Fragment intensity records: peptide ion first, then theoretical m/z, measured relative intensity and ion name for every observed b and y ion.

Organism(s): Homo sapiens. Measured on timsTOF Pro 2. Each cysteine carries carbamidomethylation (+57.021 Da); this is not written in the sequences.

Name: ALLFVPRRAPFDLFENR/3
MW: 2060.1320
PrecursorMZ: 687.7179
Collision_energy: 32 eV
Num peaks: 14
289.162 545 y2
298.213 136 b3
477.306 999 b8++
512.824 125 b9++
544.349 295 b5
565.273 307 y4
634.885 522 b11++
678.357 454 y5
692.398 545 b12++
886.996 125 b15++
939.013 250 y15++
940.452 511 y7
944.017 375 b16++
1108.542 556 y9

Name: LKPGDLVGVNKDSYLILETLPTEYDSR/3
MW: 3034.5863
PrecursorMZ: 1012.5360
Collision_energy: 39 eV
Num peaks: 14
618.851 939 b12++
770.332 666 y6
800.441 833 b15++
856.983 379 b16++
867.384 741 y7
913.525 182 b17++
978.046 333 b18++
980.468 166 y8
1028.570 151 b19++
1081.516 741 y9
1085.112 212 b20++
1133.638 999 b21++
1210.559 151 y10
1387.729 363 b25++

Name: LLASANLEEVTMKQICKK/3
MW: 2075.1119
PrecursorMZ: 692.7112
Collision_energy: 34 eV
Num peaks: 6
227.175 758 b2
435.238 448 y3
753.905 172 y12++
925.479 999 y16++
1036.564 534 y8
1393.718 413 y11

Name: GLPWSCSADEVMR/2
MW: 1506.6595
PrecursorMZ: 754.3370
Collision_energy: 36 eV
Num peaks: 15
268.166 305 b3
306.159 326 y2
405.228 90 y3
454.245 69 b4
534.270 354 y4
541.277 361 b5
649.297 201 y5
701.308 139 b6
720.334 361 y6
788.340 291 b7
807.367 194 y7
967.397 659 y8
1054.429 999 y9
1240.509 583 y10
1337.561 243 y11

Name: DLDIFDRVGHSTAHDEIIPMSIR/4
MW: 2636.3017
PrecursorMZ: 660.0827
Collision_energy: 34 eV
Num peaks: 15
302.168 638 y5++
344.145 629 b3
375.235 444 y3
506.276 426 y4
537.287 259 y9++
584.791 324 b10++
603.328 999 y5
716.412 768 y6
829.496 500 y7
840.392 92 b15++
904.914 194 b16++
958.539 398 y8
1031.516 102 b9
1073.566 111 y9
1210.625 527 y10

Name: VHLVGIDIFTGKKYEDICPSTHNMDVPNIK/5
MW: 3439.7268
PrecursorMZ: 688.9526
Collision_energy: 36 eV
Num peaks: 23
237.135 715 b2
350.219 388 b3
374.240 362 y3
449.287 172 b4
471.293 999 y4
506.309 293 b5
534.269 655 y9++
570.361 422 y5
584.793 577 y10++
619.393 568 b6
628.309 95 y11++
676.835 198 y12++
685.388 198 y6
734.420 577 b7
756.850 95 y13++
816.428 138 y7
847.504 172 b8
930.471 353 y8
965.028 86 b17++
1016.959 284 y17++
1067.530 310 y9
1093.569 172 b19++
1224.088 241 y21++

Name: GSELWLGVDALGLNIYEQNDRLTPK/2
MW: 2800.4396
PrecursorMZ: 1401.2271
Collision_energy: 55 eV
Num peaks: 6
573.267 425 b5
614.398 999 y5
686.351 468 b6
729.425 468 y6
743.372 935 b7
1490.760 893 y12

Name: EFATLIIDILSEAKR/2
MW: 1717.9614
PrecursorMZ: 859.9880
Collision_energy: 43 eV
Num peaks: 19
277.118 225 b2
303.214 206 y2
348.155 588 b3
449.203 441 b4
503.294 881 y4
562.287 421 b5
590.326 548 y5
675.371 598 b6
703.410 480 y6
788.455 235 b7
816.494 98 y7
903.482 137 b8
931.521 901 y8
1016.566 225 b9
1044.605 999 y9
1157.689 666 y10
1270.773 431 y11
1371.821 118 y12
1442.858 304 y13

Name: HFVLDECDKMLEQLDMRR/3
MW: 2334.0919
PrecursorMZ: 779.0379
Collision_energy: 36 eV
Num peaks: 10
285.135 119 b2
384.203 130 b3
497.287 402 b4
530.782 543 y8++
612.314 250 b5
862.400 326 y13++
919.913 597 y14++
976.455 999 y15++
1016.414 250 b8
1025.990 652 y16++

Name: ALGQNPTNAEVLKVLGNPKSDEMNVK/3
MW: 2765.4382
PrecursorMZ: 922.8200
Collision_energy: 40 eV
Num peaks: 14
370.208 282 b4
484.251 552 b5
668.865 646 b13++
774.941 282 b15++
822.366 235 y7
885.993 118 y16++
986.033 129 y18++
996.474 400 b10
1043.054 611 y19++
1142.104 823 y21++
1199.126 270 y22++
1218.578 635 y11
1291.666 999 y24++
1310.674 458 b25++

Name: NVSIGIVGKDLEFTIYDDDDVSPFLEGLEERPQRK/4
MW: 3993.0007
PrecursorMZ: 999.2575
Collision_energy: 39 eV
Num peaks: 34
214.119 542 b2
414.235 432 b4
471.256 245 b5
492.280 508 b10++
584.340 847 b6
613.343 390 b12++
621.333 229 y10++
677.875 102 y11++
683.409 364 b7
684.426 406 y5
686.877 415 b13++
737.401 415 b14++
740.430 102 b8
799.936 567 y13++
843.452 237 y14++
875.475 390 b16++
892.986 212 y15++
932.988 390 b17++
950.500 203 y16++
983.552 474 b10
990.502 559 b18++
1008.013 237 y17++
1065.527 381 y18++
1105.529 313 b20++
1123.040 474 y19++
1198.579 178 b22++
1204.572 999 y20++
1225.679 423 b12
1241.660 415 y10
1261.114 381 y21++
1311.638 110 y22++
1385.172 178 y23++
1473.795 93 b14
1586.879 93 b15

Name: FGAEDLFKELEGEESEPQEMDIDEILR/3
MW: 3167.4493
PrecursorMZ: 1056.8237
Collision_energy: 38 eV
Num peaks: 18
401.287 306 y3
520.204 306 b5
530.330 280 y4
679.835 799 y11++
758.441 306 y6
780.356 679 b7
852.393 493 y14++
873.468 519 y7
905.905 320 b16++
1004.508 613 y8
1009.947 613 y17++
1018.460 999 b18++
1133.551 160 y9
1262.557 280 b22++
1358.662 679 y11
1441.134 133 b25++
1487.705 146 y12
1511.198 586 y26++